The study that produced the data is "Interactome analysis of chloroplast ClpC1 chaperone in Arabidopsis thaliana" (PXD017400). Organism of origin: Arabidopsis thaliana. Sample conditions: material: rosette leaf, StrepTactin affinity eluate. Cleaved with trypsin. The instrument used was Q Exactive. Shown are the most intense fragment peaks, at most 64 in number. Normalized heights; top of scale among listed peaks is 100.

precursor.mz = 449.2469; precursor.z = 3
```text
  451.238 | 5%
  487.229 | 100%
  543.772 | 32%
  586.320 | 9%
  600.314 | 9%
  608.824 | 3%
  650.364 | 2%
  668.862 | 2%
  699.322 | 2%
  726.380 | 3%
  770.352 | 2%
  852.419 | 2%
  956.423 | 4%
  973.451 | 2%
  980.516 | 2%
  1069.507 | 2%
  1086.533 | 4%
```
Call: none found
Measured neutral mass: 1344.719 Da